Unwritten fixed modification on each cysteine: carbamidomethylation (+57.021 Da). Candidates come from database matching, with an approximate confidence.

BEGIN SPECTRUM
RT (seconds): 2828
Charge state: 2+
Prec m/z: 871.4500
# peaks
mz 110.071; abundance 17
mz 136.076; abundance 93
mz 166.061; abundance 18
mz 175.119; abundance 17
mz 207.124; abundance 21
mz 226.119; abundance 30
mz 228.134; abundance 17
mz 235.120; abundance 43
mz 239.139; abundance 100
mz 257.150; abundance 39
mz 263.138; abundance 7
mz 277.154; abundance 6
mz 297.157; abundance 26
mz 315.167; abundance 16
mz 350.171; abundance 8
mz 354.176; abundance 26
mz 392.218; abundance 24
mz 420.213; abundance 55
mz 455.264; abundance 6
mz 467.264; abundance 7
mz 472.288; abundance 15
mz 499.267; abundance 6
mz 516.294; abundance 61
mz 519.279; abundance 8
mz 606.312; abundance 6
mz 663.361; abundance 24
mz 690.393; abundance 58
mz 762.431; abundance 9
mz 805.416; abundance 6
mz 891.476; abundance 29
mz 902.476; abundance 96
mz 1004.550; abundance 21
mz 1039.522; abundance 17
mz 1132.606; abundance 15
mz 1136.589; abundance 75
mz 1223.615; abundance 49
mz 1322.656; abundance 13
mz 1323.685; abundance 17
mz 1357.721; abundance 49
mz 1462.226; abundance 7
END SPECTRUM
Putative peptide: (ac)-TLYVSPHPDAFPSLR (99%)
Chemical formula: C81H120N20O23
Calculated monoisotopic mass: 1740.8835 Da
Bond coverage: 10 of 14
From protein: Valine--tRNA ligase (VARS1, P26640)
Organism: Homo sapiens
Measured neutral mass: 1740.885 Da
Peak assignments: b2-H2O 239.139, y8 902.476, Y immonium 136.076, y10 1136.589, y6 690.393, b3 420.213, y11 1223.615, PH internal 235.120, b2 257.150, a3 392.218, PH-CO internal 207.124, y1 175.119, H immonium 110.071, y9 1039.522, y4 472.288, YVS internal 350.171, b4 519.279, YV internal 263.138, y4-NH3 455.264, y7 805.416, LY internal 277.154, b5 606.312

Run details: The sample derives from Homo sapiens. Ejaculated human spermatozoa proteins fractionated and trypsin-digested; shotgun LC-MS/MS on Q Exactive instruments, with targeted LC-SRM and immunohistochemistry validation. Sample conditions: material: ejaculated spermatozoa. Dissociation method: HCD.